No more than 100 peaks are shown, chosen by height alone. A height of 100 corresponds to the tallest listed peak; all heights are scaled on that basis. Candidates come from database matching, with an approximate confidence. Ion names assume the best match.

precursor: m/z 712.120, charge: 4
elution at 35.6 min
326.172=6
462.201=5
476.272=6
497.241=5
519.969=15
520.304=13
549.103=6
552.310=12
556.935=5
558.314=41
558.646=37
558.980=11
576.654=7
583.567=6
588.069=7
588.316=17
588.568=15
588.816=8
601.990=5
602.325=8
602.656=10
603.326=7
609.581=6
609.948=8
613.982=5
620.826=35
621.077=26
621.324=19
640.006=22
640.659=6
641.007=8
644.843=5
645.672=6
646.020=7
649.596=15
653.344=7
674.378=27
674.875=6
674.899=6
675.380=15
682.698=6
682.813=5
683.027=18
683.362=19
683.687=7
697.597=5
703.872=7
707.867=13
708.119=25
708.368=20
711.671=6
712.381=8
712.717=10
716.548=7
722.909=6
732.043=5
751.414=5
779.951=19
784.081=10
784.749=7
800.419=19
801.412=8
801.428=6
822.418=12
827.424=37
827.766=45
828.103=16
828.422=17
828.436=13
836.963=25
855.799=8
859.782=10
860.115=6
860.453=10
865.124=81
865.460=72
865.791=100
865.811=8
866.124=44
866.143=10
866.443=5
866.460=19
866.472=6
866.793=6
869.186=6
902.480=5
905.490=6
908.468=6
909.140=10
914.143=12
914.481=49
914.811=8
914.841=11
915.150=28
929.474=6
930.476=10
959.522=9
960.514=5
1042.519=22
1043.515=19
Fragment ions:
497.241 → y4
653.344 → y5 +R
800.419 → y6 +F
1042.519 → y8 +NQ
674.378 → b12++
722.909 → b13++ +P
519.969 → b14+++ +L
836.963 → b15++ +D
558.314 → b15+++
902.480 → b16++ +M
601.990 → b16+++
959.522 → b17++ +N
640.006 → b17+++
682.698 → b18+++ +Q
827.424 → b21+++ +FRM
865.124 → b22+++ +L
914.143 → b23+++ +F
707.867 → prec-NH3++++
326.172 → internal-PLD
520.304 → b14+++ iso1
558.646 → b15+++ iso1
558.980 → b15+++ iso2
602.325 → b16+++ iso1
602.656 → b16+++ iso2
674.875 → b12++ iso1
708.119 → prec-NH3++++ iso1
708.368 → prec-NH3++++ iso2
801.428 → y6 iso1
827.766 → b21+++ iso1
828.103 → b21+++ iso2
828.436 → b21+++ iso3
865.460 → b22+++ iso1
865.791 → b22+++ iso2
866.124 → b22+++ iso3
1043.515 → y8 iso1
Best candidate: REKLPVHKSGNTPLDMNQFRMLFS [0.99]
Modified residues: none
Calculated monoisotopic mass: 2844.4527 Da
Share of listed intensity explained: 55%
Backbone bonds with an ion: 12 of 23
Protein: Peroxisomal carnitine O-octanoyltransferase (Crot, Q9DC50)
Protein positions: 141-164
Species: Mus musculus
Stretches of unproven order: R1-T12

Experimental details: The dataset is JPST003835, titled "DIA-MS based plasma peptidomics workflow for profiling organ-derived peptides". Sample species: Mus musculus. Conditions of this sample: material: liver; extract: endogenous peptide extract. No digest: the peptides were measured without adding a protease. Acquired on timsTOF HT.